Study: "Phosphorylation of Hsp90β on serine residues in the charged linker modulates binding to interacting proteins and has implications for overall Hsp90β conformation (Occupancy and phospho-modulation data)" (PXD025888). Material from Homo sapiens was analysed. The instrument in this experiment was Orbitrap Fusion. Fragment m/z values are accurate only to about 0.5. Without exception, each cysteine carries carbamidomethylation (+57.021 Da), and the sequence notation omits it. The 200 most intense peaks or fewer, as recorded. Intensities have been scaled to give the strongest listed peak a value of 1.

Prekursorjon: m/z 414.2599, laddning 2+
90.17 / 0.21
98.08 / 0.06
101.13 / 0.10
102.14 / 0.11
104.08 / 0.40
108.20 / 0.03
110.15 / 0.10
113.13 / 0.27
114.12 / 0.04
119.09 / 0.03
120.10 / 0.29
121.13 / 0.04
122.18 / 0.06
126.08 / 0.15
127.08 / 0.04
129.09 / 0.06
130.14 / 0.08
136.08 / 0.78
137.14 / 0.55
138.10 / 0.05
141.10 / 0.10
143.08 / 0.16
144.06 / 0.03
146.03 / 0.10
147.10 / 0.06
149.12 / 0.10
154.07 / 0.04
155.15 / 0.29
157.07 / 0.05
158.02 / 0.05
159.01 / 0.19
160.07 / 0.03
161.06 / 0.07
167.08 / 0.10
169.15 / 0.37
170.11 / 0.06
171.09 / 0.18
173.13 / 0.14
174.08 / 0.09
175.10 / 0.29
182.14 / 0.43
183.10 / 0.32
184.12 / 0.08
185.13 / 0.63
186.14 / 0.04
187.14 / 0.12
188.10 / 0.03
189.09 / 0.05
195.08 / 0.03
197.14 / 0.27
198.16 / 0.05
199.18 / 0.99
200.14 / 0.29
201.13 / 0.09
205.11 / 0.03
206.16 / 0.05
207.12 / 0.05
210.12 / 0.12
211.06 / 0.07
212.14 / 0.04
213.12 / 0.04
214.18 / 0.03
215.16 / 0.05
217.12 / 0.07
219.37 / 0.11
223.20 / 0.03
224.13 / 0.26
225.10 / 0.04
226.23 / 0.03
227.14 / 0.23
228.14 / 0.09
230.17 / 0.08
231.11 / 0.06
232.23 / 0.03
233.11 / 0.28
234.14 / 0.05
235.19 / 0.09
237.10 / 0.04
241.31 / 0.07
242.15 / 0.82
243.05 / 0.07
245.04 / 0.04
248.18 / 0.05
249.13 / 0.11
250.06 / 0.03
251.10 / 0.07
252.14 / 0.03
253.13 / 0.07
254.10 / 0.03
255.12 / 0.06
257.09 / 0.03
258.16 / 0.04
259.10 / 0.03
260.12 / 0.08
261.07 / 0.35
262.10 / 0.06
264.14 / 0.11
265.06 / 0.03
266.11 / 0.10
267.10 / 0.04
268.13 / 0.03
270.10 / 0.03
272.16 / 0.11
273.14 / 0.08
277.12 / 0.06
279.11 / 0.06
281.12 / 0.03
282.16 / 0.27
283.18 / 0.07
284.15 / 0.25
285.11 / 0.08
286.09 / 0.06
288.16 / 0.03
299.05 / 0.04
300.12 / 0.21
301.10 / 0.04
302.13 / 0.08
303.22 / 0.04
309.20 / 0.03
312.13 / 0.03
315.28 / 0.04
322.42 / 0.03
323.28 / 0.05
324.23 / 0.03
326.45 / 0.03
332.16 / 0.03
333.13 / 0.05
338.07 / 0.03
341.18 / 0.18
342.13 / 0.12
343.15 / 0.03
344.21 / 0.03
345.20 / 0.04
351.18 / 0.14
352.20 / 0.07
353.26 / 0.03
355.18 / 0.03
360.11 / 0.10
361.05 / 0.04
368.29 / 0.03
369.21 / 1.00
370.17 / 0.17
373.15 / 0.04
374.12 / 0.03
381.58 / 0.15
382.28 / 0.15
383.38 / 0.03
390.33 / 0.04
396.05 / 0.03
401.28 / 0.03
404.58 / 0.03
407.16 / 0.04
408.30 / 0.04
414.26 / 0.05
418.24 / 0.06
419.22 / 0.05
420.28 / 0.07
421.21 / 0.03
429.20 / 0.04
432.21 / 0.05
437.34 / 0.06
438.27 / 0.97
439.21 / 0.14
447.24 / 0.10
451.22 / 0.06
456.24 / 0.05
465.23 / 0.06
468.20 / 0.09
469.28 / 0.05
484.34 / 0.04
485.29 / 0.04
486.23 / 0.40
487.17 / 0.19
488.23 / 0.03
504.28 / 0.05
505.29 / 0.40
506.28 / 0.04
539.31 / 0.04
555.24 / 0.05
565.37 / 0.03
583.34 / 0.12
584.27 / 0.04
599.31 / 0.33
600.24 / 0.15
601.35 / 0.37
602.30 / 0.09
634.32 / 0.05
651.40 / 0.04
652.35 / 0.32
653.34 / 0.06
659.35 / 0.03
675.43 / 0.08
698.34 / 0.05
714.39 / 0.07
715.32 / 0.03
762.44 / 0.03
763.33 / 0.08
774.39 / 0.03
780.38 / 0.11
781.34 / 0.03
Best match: LLYPVSK(+8)
Estimated confidence: secure, 99%
Mods: a heavy SILAC label on K7; Chemical formula: C34[13C]6H66N6[15N]2O10; Monoisotopic mass: 826.5044 Da; Mass error: +1.0 ppm; Backbone bonds with an ion: 5 of 6; Observed mass: 826.505 Da; Residues whose order the peaks leave open: none
Ions assigned:
a2 199.18
y4 438.27
y2 242.15
Y immonium 136.08
y5 601.35
y1 155.15
b2 227.14
y3 341.18
y4 isotope 439.21
y5 isotope 602.30
b3 390.33